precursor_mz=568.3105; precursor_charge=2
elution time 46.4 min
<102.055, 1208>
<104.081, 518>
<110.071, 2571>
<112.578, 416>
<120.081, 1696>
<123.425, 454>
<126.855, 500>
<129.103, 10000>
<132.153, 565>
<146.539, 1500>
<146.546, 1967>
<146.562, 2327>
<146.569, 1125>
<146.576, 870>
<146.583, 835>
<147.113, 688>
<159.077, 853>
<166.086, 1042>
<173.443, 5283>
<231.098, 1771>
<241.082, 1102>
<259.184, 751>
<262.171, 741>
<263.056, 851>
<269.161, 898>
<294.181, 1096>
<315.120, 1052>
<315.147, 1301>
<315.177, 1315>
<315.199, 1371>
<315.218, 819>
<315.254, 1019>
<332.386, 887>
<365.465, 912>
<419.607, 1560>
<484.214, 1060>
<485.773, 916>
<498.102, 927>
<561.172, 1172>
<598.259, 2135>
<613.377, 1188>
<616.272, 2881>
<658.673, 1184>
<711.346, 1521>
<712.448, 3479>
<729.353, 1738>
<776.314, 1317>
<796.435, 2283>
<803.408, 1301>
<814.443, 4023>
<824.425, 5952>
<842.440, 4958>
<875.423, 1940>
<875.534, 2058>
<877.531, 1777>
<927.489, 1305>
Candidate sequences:
1) EENSRILKF [95%]
Modified residues: none | Molecular formula: C50H82N14O16 | Precursor error: +2.7 ppm | Backbone bonds with an ion: 5 of 8 | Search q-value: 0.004 | From protein: Tropomodulin-2 (TMOD2, Q9NZR1) | Residues whose order the peaks leave open: N3-R5
Fragment ions: 166.086 is y1 | 294.181 is y2 | 877.531 is y7 | 616.272 is b5 | 729.353 is b6 | 842.440 is b7 | 485.773 is b8++ | 241.082 is b2-H2O | 598.259 is b5-H2O | 711.346 is b6-H2O | 824.425 is b7-H2O | 102.055 is a1 | 231.098 is a2 | 814.443 is a7 | 120.081 is imm(F)

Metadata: Sample from Homo sapiens. A protease was not used on the sample before the peptides were measured. Spectra from Orbitrap Fusion.